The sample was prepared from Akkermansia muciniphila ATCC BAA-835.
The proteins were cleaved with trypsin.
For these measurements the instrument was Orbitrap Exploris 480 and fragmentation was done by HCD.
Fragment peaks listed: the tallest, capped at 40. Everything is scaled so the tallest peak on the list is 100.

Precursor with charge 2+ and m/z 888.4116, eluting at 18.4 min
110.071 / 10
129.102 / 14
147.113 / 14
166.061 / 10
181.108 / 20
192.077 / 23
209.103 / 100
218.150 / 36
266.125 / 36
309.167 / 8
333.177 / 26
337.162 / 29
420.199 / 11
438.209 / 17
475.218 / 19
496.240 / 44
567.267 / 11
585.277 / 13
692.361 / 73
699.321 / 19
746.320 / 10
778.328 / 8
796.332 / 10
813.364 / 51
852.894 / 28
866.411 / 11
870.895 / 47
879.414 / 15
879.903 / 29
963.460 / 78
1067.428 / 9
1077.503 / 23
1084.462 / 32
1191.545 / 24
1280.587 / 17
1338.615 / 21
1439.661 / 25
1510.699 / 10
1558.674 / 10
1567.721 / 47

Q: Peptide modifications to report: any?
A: Yes, namely propionamide on C10.

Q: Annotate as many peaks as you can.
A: 110.071: imm(H) | 129.102: y1-18 | 147.113: y1 | 181.108: a2 | 209.103: b2 | 218.150: y2 | 266.125: b3 | 309.167: a4 | 333.177: y3 | 337.162: b4 | 420.199: b5-18 | 438.209: b5 | 475.218: internal-PVYD | 496.240: y4 | 567.267: b6-18 | 585.277: b6 | 692.361: y6 | 699.321: b7 | 746.320: internal-PC(pam)PVYD | 796.332: b8-17 | 813.364: b8 | 852.894: y15^2 | 866.411: y7 | 879.414: parent-18^2 | 879.903: parent-17^2 | 963.460: y8 | 1067.428: b10-17 | 1077.503: y9 | 1084.462: b10 | 1191.545: y10 | 1280.587: b12 | 1338.615: y11 | 1439.661: y12 | 1510.699: y13 | 1558.674: b14 | 1567.721: y14

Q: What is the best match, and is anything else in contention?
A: AHGATFNNPC(pam)PVYDAK (90%)

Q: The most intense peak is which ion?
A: m/z 209.103: b2, the first 2 residues (AH), charge 1+.

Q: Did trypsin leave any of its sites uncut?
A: None.